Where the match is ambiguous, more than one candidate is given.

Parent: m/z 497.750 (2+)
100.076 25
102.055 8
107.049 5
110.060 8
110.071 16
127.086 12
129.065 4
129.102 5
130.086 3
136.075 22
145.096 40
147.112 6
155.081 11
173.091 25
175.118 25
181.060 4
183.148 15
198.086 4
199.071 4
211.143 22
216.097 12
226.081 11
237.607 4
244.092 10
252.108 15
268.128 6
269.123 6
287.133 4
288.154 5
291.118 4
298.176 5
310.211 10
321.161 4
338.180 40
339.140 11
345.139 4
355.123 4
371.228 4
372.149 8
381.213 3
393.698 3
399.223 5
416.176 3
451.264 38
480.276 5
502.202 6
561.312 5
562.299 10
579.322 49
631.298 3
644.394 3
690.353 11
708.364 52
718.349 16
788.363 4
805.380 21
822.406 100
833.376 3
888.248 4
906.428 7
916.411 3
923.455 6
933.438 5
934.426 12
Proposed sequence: ATNEQIYR, very strong, 99%
Explained intensity: 65%; Backbone bonds with an ion: 7 of 7; Protein: Ribosomal RNA large subunit methyltransferase K/L (rlmL, Q9KRZ5); Residues: 39-46; Observed mass: 993.485 Da; Residues the ladder does not order: none
Ions assigned: {"Imm-E": 102.055, "Imm-Y": 136.075, "a2": 145.096, "b2-H2O": 155.081, "b2": 173.091, "y1": 175.118, "internal-TN-H2O": 198.086, "internal-TN": 216.097, "internal-NE-H2O": 226.081, "internal-NE": 244.092, "b3-H2O": 269.123, "b3": 287.133, "y2": 338.180, "internal-TNE": 345.139, "internal-NEQ": 372.149, "b4": 416.176, "y3": 451.264, "y4-H2O": 561.312, "y4-NH3": 562.299, "y4": 579.322, "y5-H2O": 690.353, "y5": 708.364, "y6-NH3": 805.380, "y6": 822.406, "y7-NH3": 906.428, "y7": 923.455}

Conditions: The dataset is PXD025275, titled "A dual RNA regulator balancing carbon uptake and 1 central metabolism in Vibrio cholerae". The sample was sourced from Vibrio cholerae O1 biovar El Tor str. N16961. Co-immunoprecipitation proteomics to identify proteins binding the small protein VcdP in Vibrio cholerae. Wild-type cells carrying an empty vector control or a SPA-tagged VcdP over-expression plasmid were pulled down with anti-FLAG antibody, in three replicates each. Anti-FLAG co-immunoprecipitation from mid-log LB cultures; SP3 cleanup, reduction, alkylation, trypsin digestion; nanoLC on Acclaim PepMap C18 (50 cm) coupled to Q Exactive Plus; Proteome Discoverer SequestHT search. Sample conditions: material: cell lysate immunoprecipitate; genotype: wild type with SPA-tagged vcdP over-expression plasmid; treatment: anti-FLAG pull-down; medium: LB; time: mid-log phase. The digesting enzyme was trypsin. Note that the data were acquired on Q Exactive Plus with HCD fragmentation.